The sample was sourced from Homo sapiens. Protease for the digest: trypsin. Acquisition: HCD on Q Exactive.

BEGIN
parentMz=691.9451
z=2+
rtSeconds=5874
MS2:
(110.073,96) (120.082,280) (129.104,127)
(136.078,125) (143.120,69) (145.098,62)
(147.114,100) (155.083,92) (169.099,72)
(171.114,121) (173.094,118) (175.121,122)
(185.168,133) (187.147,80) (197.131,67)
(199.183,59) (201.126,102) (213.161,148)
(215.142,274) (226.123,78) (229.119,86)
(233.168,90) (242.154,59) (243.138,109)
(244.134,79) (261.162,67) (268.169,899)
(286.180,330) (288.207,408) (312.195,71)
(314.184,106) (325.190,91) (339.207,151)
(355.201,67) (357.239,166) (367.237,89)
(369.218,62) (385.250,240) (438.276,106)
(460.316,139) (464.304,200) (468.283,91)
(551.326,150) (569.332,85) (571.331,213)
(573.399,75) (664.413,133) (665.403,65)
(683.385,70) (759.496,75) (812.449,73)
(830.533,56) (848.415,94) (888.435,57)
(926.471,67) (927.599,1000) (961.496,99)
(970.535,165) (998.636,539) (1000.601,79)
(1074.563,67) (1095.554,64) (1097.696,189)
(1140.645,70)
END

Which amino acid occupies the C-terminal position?
Lysine, symbol K.

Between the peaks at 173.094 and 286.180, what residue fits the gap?
Peak-to-peak difference 113.086; matches leucine or isoleucine (L/I), residue mass 113.084.

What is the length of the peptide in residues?
It contains 14 residues.

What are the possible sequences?
ATLVAPASVITIVK, 99%

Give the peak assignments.
  129.104 y1-H2O
  143.120 int VA-CO
  145.098 a2
  147.114 y1
  155.083 b2-H2O
  169.099 int AP
  171.114 int VA
  173.094 b2
  185.168 int LV-CO
  187.147 int TL-CO
  197.131 int TL-H2O
  213.161 int LV
  215.142 int TL
  268.169 b3-H2O
  286.180 b3
  339.207 int VAPA
  355.201 int PASV
  367.237 b4-H2O
  385.250 b4
  438.276 b5-H2O
  460.316 y4
  464.304 y9 2+
  468.283 int PASVI
  569.332 int PASVIT
  573.399 y5
  759.496 y7
  830.533 y8
  927.599 y9
  998.636 y10
  1097.696 y11

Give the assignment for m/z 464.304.
m/z 464.304: y9 2+, the last 9 residues (PASVITIVK), charge 2+.